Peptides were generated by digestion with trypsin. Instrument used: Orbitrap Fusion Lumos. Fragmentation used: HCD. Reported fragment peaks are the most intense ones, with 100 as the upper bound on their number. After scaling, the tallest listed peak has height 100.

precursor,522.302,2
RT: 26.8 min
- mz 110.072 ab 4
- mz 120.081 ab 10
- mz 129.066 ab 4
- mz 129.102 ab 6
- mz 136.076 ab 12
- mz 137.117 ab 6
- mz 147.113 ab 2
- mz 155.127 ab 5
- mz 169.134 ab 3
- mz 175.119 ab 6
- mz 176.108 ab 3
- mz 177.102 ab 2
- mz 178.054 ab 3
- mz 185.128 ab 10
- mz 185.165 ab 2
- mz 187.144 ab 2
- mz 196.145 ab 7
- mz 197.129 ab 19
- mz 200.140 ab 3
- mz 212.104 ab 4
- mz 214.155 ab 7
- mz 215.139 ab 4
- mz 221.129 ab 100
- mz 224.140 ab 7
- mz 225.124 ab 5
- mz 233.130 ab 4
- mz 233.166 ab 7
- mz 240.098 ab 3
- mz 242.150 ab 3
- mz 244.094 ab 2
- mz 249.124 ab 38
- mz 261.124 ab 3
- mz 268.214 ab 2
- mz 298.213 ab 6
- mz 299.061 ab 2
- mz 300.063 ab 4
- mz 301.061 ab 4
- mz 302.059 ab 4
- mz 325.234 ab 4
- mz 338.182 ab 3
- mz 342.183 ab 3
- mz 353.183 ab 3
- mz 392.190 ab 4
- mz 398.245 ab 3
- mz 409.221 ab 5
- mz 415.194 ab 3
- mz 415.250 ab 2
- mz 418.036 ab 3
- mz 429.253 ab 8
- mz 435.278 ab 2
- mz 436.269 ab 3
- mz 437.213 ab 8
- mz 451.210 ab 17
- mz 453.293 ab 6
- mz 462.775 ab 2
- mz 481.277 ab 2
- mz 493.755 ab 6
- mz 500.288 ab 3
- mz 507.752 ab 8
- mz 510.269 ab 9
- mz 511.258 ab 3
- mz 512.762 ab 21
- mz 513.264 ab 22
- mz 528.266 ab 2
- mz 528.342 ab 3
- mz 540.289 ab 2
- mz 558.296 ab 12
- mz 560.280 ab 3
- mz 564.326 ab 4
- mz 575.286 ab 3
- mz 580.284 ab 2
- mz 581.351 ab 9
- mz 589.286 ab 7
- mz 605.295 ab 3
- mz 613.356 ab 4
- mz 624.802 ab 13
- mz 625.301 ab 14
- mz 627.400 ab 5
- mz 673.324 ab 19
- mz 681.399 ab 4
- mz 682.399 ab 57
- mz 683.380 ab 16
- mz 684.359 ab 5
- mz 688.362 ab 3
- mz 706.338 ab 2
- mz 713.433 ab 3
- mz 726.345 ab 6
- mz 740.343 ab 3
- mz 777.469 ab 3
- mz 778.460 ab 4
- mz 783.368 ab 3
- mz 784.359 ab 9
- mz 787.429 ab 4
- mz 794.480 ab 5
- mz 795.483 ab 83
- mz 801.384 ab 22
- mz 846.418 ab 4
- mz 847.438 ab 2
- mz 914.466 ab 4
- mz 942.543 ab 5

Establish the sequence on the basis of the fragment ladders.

In neutral form, the 2+ precursor at m/z 522.302 has a mass of 1042.589 Da.

Series: y; read from: C-terminus; start: water plus a proton (19.018):
y1 155.127: +136.109 = K(+8.01)
y2 268.214: +113.087 = L/I
y3 325.234: +57.020 = G
y4 453.293: +128.059 = Q
y5 581.351: +128.058 = Q
y6 682.399: +101.048 = T
y7 795.483: +113.084 = L/I
From the last y ion up to MH+: 248.11 = a gap (could be F + T, in either order)

Combined: [gap 248.11]LTQQGLK[+8.0142]. These steps give only the mass of each gap. Mass does not tell L from I, so L stands for either.

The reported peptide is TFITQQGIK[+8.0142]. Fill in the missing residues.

248.11 Da is TF, whose residues add up to 248.116.
Its calculated mass is 1042.590 Da, and the precursor gives 1042.589.

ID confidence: 99%
Fragment ions: 120.081 immonium F, 137.117 y1-H2O, 155.127 y1, 187.144 int IT-CO, 197.129 int IT-H2O, 215.139 int IT, 221.129 a2, 249.124 b2, 268.214 y2, 325.234 y3, 398.245 y7(2+), 415.194 int TQQG, 436.269 y4-NH3, 453.293 y4, 462.775 y8-H2O(2+), 564.326 y5-NH3, 581.351 y5, 682.399 y6, 777.469 y7-H2O, 778.460 y7-NH3, 795.483 y7